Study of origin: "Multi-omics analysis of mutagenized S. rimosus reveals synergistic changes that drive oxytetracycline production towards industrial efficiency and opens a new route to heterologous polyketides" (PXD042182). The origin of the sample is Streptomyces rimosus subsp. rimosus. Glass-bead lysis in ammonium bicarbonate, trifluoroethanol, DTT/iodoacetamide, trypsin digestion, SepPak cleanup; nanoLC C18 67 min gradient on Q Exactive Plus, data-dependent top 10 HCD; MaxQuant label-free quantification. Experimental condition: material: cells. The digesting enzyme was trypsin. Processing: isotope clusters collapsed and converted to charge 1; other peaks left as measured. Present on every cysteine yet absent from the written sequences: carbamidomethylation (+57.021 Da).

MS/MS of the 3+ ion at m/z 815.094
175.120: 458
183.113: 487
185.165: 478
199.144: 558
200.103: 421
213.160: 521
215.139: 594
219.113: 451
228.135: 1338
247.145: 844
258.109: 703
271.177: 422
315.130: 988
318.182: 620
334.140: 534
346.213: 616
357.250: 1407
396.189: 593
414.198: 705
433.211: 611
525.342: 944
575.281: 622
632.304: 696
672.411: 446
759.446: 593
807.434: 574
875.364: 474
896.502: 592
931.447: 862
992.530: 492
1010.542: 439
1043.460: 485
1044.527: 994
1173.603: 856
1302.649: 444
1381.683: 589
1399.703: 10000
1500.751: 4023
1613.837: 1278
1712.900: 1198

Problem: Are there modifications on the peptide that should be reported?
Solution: No, none to report.

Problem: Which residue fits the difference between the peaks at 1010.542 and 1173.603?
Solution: Gap 163.061: tyrosine (Y), residue mass 163.063.

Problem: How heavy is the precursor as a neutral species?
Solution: Using (m/z − 1.00728) × 3, the mass is 2442.260 Da.

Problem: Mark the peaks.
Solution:
1399.703 y12
1500.751 y13
357.250 y3
228.135 b3
1613.837 y14
1712.900 y15
315.130 internal-GAAD
525.342 y5
1173.603 y10
247.145 internal-FV
414.198 b5
258.109 internal-AAD
632.304 b7
318.182 internal-AFV
346.213 internal-FVV
433.211 internal-DAFV
215.139 internal-IT
396.189 b5-18
759.446 y7
896.502 y8
1381.683 y12-18
199.144 internal-VV
334.140 internal-DAF
213.160 internal-VI
992.530 y9-18
185.165 internal-VI-28
219.113 internal-AF
672.411 y6
1302.649 y11
1010.542 y9
200.103 internal-GAA

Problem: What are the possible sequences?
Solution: VGAADAFVVITPEYNHSFPAPLK [firm, 99%]